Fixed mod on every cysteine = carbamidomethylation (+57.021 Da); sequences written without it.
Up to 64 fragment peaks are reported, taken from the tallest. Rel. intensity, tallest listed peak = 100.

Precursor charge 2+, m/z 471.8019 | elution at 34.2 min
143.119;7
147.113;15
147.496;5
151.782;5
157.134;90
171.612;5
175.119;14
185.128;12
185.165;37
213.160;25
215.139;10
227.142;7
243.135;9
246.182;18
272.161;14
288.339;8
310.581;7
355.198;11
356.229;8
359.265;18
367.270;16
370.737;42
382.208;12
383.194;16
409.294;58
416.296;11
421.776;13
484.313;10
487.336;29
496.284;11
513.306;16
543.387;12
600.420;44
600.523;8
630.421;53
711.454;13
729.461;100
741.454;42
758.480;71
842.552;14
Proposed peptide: AIQSALLVK
Probability: 0.99
Modified residues: none
Monoisotopic mass: 941.5910 Da
Error: -1.8 ppm
Share of listed intensity explained: 45%
Backbone bonds with an ion: 6 of 8
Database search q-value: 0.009
Precursor neutral mass: 941.589 Da
Explained peaks:
* 157.134 = a2
* 758.480 = y7
* 630.421 = y6
* 370.737 = y7-H2O++
* 741.454 = y7-NH3
* 246.182 = y2
* 359.265 = y3
* 383.194 = b4-NH3
* 147.113 = y1
* 272.161 = SAL internal
* 382.208 = b4-H2O
* 543.387 = y5
* 185.128 = b2
Likely co-fragmented peptide: VLELALKR/2 at m/z 471.31, with y1 175.119, b2 213.160, y3 416.296, y4 487.336, y5 600.420, y6 729.461, y7 842.552

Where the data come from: Sample: Arabidopsis thaliana. Digestion enzyme: trypsin.